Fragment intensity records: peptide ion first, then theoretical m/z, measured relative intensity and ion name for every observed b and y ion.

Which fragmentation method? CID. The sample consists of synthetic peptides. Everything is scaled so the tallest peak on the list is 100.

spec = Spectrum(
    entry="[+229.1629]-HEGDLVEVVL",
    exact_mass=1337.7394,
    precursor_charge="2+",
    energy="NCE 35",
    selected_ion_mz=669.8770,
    peaks={
    231.170: (1, "y2"),
    391.206: (2, "b5++"),
    440.740: (5, "b6++"),
    505.261: (54, "b7++"),
    554.795: (100, "b8++"),
    604.330: (66, "b9++"),
    781.404: (2, "b5"),
    880.473: (5, "b6"),
    1009.515: (5, "b7"),
    1108.584: (5, "b8")
}
)

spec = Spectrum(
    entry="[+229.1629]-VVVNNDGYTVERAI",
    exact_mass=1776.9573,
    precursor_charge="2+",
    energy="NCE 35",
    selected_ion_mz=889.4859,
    peaks={
    329.239: (17, "b1"),
    359.240: (6, "y3"),
    428.307: (21, "b2"),
    488.283: (2, "y4"),
    527.375: (14, "b3"),
    587.351: (5, "y5"),
    641.418: (8, "b4"),
    688.399: (5, "y6"),
    755.461: (6, "b5"),
    788.420: (29, "b12++"),
    823.939: (8, "b13++"),
    851.462: (2, "y7"),
    870.488: (63, "b6"),
    908.484: (100, "y8"),
    927.510: (6, "b7"),
    1023.511: (5, "y9"),
    1090.573: (9, "b8"),
    1137.553: (7, "y10"),
    1191.621: (5, "b9"),
    1251.596: (17, "y11"),
    1290.689: (3, "b10"),
    1350.665: (20, "y12"),
    1419.732: (7, "b11"),
    1449.733: (23, "y13")
}
)

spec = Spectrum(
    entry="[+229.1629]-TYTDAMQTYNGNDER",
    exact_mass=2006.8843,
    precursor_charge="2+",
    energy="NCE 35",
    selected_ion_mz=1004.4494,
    peaks={
    304.162: (16, "y2"),
    331.218: (5, "b1"),
    494.281: (8, "b2"),
    533.231: (1, "y4"),
    548.736: (1, "y9++"),
    590.253: (5, "y5"),
    595.329: (7, "b3"),
    614.257: (1, "y10++"),
    704.296: (7, "y6"),
    707.289: (1, "y12++"),
    710.356: (100, "b4"),
    781.393: (21, "b5"),
    867.359: (9, "y7"),
    912.433: (20, "b6"),
    968.407: (19, "y8"),
    1040.492: (20, "b7"),
    1096.465: (10, "y9"),
    1141.540: (10, "b8"),
    1227.506: (12, "y10"),
    1298.543: (82, "y11"),
    1304.603: (5, "b9"),
    1413.570: (10, "y12"),
    1418.646: (8, "b10"),
    1475.667: (2, "b11"),
    1514.618: (10, "y13"),
    1589.710: (2, "b12"),
    1677.681: (10, "y14"),
    1704.737: (34, "b13"),
    1833.780: (7, "b14")
}
)

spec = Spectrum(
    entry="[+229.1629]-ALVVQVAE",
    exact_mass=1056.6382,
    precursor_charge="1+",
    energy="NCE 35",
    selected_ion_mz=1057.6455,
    peaks={
    301.207: (3, "b1"),
    414.291: (18, "b2"),
    513.360: (38, "b3"),
    612.428: (39, "b4"),
    740.487: (87, "b5"),
    839.555: (100, "b6"),
    910.592: (65, "b7")
}
)

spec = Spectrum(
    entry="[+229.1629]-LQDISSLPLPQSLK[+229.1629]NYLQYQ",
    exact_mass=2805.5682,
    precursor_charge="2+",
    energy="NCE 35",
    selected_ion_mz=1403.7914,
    peaks={
    471.313: (3, "b2"),
    586.340: (34, "b3"),
    699.424: (14, "b4"),
    786.456: (11, "b5"),
    873.488: (22, "b6"),
    967.551: (3, "y14++"),
    986.572: (49, "b7"),
    990.101: (5, "b14++"),
    1011.067: (1, "y15++"),
    1047.122: (10, "b15++"),
    1054.583: (1, "y16++"),
    1083.625: (6, "b8"),
    1111.125: (1, "y17++"),
    1128.654: (13, "b16++"),
    1168.639: (6, "y18++"),
    1185.646: (25, "y7"),
    1196.709: (51, "b9"),
    1232.668: (3, "y19++"),
    1249.225: (57, "b18++"),
    1293.762: (2, "b10"),
    1298.731: (6, "y8"),
    1330.757: (40, "b19++"),
    1385.763: (11, "y9"),
    1421.820: (4, "b11"),
    1508.852: (3, "b12"),
    1513.821: (1, "y10"),
    1610.874: (68, "y11"),
    1621.936: (7, "b13"),
    1723.958: (5, "y12"),
    1821.011: (100, "y13"),
    1934.095: (12, "y14"),
    1979.194: (6, "b14")
}
)

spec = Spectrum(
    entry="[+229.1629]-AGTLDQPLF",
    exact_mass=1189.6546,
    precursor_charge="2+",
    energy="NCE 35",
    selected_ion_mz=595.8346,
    peaks={
    376.223: (53, "y3"),
    504.282: (10, "y4"),
    572.361: (5, "b4"),
    687.387: (5, "b5"),
    815.446: (100, "b6"),
    1025.583: (5, "b8")
}
)

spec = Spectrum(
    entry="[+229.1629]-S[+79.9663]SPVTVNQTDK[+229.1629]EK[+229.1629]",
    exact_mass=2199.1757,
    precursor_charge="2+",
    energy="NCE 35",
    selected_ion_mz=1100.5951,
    peaks={
    376.276: (19, "y1"),
    397.169: (3, "b1"),
    484.201: (3, "b2"),
    505.318: (3, "y2"),
    660.880: (1, "y7++"),
    680.322: (5, "b4"),
    710.414: (2, "y8++"),
    760.938: (2, "y9++"),
    781.369: (1, "b5"),
    810.472: (2, "y10++"),
    848.440: (2, "b11++"),
    858.998: (10, "y11++"),
    862.576: (100, "y3"),
    880.438: (3, "b6"),
    902.514: (39, "y12++"),
    912.961: (35, "b12++"),
    977.603: (11, "y4"),
    994.481: (4, "b7"),
    1078.651: (8, "y5"),
    1122.539: (3, "b8"),
    1206.709: (7, "y6"),
    1223.587: (4, "b9"),
    1320.752: (30, "y7"),
    1338.614: (31, "b10"),
    1419.821: (9, "y8"),
    1520.868: (14, "y9"),
    1695.872: (2, "b11"),
    1716.990: (13, "y11"),
    1804.022: (8, "y12"),
    1824.914: (2, "b12")
}
)

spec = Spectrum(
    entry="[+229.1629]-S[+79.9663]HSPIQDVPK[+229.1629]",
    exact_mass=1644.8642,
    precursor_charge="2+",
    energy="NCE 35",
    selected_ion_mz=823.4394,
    peaks={
    376.276: (38, "y1"),
    397.169: (8, "b1"),
    408.245: (2, "y5++"),
    464.787: (1, "y6++"),
    473.328: (88, "y2"),
    480.231: (3, "b6++"),
    534.227: (2, "b2"),
    537.745: (5, "b7++"),
    556.829: (1, "y8++"),
    572.397: (100, "y3"),
    587.279: (2, "b8++"),
    621.260: (9, "b3"),
    625.359: (5, "y9++"),
    635.805: (7, "b9++"),
    687.424: (19, "y4"),
    718.312: (6, "b4"),
    815.482: (5, "y5"),
    831.396: (5, "b5"),
    928.567: (5, "y6"),
    959.455: (9, "b6"),
    1025.619: (59, "y7"),
    1074.482: (79, "b7"),
    1112.651: (15, "y8"),
    1173.550: (41, "b8"),
    1249.710: (15, "y9"),
    1270.603: (5, "b9")
}
)

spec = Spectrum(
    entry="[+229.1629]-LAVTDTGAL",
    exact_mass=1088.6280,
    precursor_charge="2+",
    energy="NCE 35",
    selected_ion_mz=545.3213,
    peaks={
    203.139: (20, "y2"),
    260.160: (10, "y3"),
    361.208: (20, "y4"),
    414.291: (20, "b2"),
    476.235: (10, "y5"),
    513.360: (80, "b3"),
    577.283: (30, "y6"),
    614.407: (20, "b4"),
    729.434: (30, "b5"),
    830.482: (40, "b6"),
    887.504: (90, "b7"),
    958.541: (100, "b8")
}
)

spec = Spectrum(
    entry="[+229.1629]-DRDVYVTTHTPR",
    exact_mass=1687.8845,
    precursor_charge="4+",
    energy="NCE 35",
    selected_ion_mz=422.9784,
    peaks={
    175.119: (14, "y1"),
    251.153: (7, "b2++"),
    255.643: (36, "y4++"),
    272.172: (43, "y2"),
    306.167: (7, "y5++"),
    308.666: (54, "b3++"),
    345.197: (29, "b1"),
    356.690: (4, "y6++"),
    358.200: (11, "b4++"),
    373.219: (93, "y3"),
    396.872: (7, "y10+++"),
    406.225: (11, "y7++"),
    439.732: (43, "b5++"),
    448.905: (18, "y11+++"),
    473.247: (50, "b10+++"),
    487.756: (14, "y8++"),
    489.266: (46, "b6++"),
    505.598: (14, "b11+++"),
    510.278: (29, "y4"),
    537.291: (11, "y9++"),
    539.790: (61, "b7++"),
    590.314: (100, "b8++"),
    594.804: (4, "y10++"),
    611.326: (7, "y5")
}
)

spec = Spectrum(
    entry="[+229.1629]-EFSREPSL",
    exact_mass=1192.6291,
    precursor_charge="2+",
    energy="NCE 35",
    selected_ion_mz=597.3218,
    peaks={
    219.134: (9, "y2"),
    316.187: (23, "y3"),
    359.213: (23, "b1"),
    375.211: (45, "b4++"),
    439.732: (100, "b5++"),
    445.229: (5, "y4"),
    488.258: (23, "b6++"),
    506.281: (18, "b2"),
    531.775: (64, "b7++"),
    688.362: (14, "y6"),
    749.414: (9, "b4"),
    835.431: (36, "y7"),
    878.457: (9, "b5")
}
)

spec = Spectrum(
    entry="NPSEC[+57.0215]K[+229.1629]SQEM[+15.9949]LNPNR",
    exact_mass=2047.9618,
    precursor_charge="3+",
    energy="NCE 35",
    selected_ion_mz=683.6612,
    peaks={
    212.103: (5, "b2"),
    289.162: (5, "y2"),
    299.135: (2, "b3"),
    380.692: (2, "y6++"),
    386.215: (81, "y3"),
    428.178: (9, "b4"),
    445.213: (2, "y7++"),
    473.237: (28, "b6++"),
    500.258: (67, "y4"),
    516.753: (19, "b7++"),
    552.759: (2, "y9++"),
    580.782: (35, "b8++"),
    588.208: (12, "b5"),
    613.342: (100, "y5"),
    718.821: (14, "b10++"),
    731.388: (28, "y10++"),
    760.377: (33, "y6"),
    775.363: (44, "b11++"),
    811.403: (81, "y11++"),
    832.385: (74, "b12++"),
    875.924: (93, "y12++"),
    880.911: (5, "b13++"),
    889.420: (72, "y7"),
    919.440: (44, "y13++"),
    937.932: (9, "b14++"),
    945.466: (5, "b6"),
    967.967: (5, "y14++"),
    1017.478: (12, "y8"),
    1032.498: (2, "b7"),
    1104.510: (16, "y9")
}
)

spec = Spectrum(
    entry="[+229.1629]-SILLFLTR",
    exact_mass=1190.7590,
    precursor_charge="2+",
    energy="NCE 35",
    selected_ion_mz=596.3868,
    peaks={
    175.119: (19, "y1"),
    268.663: (2, "y4++"),
    276.167: (7, "y2"),
    317.202: (25, "b1"),
    381.747: (1, "y6++"),
    389.251: (8, "y3"),
    430.286: (27, "b2"),
    536.319: (18, "y4"),
    543.370: (46, "b3"),
    649.403: (25, "y5"),
    656.454: (90, "b4"),
    762.487: (39, "y6"),
    803.523: (100, "b5"),
    875.571: (47, "y7"),
    916.607: (68, "b6"),
    1017.655: (46, "b7")
}
)